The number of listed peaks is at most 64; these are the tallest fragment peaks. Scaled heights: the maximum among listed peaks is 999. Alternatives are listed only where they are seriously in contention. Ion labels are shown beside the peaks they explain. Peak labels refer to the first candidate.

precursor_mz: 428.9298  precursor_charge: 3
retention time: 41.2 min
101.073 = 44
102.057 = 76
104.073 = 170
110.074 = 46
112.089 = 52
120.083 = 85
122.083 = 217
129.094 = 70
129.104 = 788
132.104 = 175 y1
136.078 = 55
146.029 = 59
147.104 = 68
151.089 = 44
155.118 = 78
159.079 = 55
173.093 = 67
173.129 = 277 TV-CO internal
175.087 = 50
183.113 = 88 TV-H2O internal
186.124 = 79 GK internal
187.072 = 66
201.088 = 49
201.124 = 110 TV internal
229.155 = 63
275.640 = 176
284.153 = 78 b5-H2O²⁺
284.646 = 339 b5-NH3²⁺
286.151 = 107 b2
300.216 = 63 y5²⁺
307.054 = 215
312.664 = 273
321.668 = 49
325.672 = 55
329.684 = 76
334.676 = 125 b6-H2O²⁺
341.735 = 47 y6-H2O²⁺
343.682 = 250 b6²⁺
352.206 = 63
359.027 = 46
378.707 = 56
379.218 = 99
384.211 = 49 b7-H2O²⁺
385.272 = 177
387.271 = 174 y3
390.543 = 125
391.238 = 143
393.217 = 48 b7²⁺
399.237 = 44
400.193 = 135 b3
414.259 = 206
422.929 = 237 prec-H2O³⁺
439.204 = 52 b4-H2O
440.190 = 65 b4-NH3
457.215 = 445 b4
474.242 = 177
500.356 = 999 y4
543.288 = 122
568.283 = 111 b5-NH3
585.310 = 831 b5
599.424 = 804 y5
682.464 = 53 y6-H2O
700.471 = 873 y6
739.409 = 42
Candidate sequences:
- RENGKTVIRVL (0.99)
Calculated mass: 1283.7674 Da
Source protein: Proteasome subunit alpha type-4 (PSMA4, P25789)
Taxon: Homo sapiens

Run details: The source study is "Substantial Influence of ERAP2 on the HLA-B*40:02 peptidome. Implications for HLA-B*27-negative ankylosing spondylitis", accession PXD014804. This one is from Homo sapiens. Sample conditions: strain: HMy2.C1R transfected with HLA-B*40:02; material: B lymphoblastoid cells; extract: HLA class I-bound peptides (W6/32 immunoaffinity, acid elution). No digest: the peptides were measured without adding a protease. Tandem mass spectra were obtained on Q Exactive by means of HCD fragmentation.